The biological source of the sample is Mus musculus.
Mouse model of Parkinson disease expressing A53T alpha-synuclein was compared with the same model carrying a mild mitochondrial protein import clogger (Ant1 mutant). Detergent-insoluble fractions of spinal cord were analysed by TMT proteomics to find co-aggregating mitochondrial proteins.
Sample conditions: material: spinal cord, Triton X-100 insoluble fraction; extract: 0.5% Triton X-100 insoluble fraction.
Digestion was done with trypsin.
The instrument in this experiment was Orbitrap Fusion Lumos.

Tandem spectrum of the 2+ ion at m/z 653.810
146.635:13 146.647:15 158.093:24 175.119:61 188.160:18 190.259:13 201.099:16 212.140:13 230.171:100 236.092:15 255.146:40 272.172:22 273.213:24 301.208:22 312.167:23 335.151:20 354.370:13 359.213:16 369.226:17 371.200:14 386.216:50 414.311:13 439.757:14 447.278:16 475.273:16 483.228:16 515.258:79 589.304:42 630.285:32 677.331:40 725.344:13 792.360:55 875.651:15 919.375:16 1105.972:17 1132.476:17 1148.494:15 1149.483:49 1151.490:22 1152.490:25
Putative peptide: (+229.16)-ASSSDDEGGPR 0.99
PTMs: a TMT 6/10/11-plex tag on the N-terminus
Elemental formula: C48[13C]4H84N15[15N]O23
Share of listed intensity explained: 58%
Bond coverage: 8 of 10
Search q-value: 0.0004
From protein: A-kinase anchor protein 12 (Akap12, Q9WTQ5)
Residues: 681-691
Protein's organism: Mus musculus
Observed mass: 1305.605 Da
Stretches of unproven order: S4-D5
Fragment assignments: intact tag 230.171, y5 515.258, y1 175.119, b6 792.360, y4 386.216, y2-NH3 255.146, b5 677.331, y6 630.285, y1-NH3 158.093, a1 273.213, y3-NH3 312.167, b1 301.208, y2 272.172, y9 919.375, b3 475.273, a3 447.278